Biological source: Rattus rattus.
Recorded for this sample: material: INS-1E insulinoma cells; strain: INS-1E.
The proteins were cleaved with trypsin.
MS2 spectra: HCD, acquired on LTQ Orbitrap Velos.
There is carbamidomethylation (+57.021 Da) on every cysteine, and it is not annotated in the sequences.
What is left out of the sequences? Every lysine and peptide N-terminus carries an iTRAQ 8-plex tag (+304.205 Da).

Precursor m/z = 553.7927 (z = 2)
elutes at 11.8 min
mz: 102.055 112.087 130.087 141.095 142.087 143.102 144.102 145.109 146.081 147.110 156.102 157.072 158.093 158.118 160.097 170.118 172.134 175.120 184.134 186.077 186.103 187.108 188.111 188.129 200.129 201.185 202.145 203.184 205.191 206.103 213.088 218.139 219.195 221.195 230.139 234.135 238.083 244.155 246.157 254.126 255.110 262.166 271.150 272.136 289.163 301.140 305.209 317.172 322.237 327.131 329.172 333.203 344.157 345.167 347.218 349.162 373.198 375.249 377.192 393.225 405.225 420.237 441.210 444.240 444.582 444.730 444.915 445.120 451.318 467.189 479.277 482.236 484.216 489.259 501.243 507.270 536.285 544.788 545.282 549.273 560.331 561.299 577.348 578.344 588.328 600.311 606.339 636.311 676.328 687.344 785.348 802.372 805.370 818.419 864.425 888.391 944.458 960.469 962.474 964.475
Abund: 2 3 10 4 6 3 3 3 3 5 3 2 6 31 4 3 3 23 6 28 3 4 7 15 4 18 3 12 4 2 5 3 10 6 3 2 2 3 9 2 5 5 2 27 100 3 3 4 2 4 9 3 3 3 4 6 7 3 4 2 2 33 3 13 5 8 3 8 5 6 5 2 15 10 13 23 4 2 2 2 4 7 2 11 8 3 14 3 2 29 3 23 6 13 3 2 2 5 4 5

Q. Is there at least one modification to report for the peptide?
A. No modifications to list.

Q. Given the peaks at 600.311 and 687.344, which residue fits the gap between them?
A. The distance between the peaks is 87.033, which fits the residue mass of serine (S), 87.032.

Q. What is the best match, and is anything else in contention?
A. DSVPDNR
Estimated confidence: near certain

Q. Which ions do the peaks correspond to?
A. 112.09 (R-NH3 immonium); 158.09 (y1-NH3); 175.12 (y1); 187.11 (int(SV)); 213.09 (int(PD)); 271.15 (y2-H2O); 272.14 (y2-NH3); 289.16 (y2); 305.21 (intact tag); 327.13 (int(PDN)); 420.24 (b1); 479.28 (a2); 484.22 (y4-NH3); 489.26 (b2-H2O); 501.24 (y4); 507.27 (b2); 544.79 (precursor-H2O++); 545.28 (precursor-NH3++); 578.34 (a3); 588.33 (b3-H2O); 600.31 (y5); 606.34 (b3); 687.34 (y6); 818.42 (b5)

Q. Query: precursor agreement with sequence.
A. The calculated m/z equals 553.7908; accordingly, the error equals +3.4 ppm.

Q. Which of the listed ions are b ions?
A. b1, b2, b3 and b5.

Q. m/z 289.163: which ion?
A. m/z 289.163 is assigned as y2, that is, the last 2 residues (NR), charge 1+.